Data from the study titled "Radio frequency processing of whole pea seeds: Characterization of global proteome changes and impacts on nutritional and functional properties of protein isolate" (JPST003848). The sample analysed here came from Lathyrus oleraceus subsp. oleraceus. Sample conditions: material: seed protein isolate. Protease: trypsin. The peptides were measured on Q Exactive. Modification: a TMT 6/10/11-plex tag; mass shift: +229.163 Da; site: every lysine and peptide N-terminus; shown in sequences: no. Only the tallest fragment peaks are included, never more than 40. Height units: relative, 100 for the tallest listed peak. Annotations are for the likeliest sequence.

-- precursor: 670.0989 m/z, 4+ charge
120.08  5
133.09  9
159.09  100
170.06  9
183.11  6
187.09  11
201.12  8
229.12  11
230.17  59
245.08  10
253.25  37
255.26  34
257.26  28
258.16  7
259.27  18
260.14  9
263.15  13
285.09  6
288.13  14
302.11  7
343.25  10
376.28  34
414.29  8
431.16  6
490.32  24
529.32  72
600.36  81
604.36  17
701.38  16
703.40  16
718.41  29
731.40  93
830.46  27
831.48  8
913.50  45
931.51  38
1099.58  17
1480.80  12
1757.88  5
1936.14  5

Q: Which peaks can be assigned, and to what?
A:
mz,ion
376.28,y1
490.32,y2
604.36,y3
718.41,y4
343.25,b1
414.29,b2
529.32,b3
600.36,b4
731.40,b5
830.46,b6
931.51,b7
701.38,y4-NH3
913.50,b7-H2O
1099.58,b8-H2O
703.40,a5
183.11,internal VT-H2O
201.12,internal VT
229.12,internal VE
245.08,internal DE
260.14,internal TW-CO
288.13,internal TW
302.11,internal WD
431.16,internal WDE
159.09,immonium W
230.17,intact tag

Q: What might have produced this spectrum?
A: LADAMVTWVEAWDEINNNK
How sure: 0.99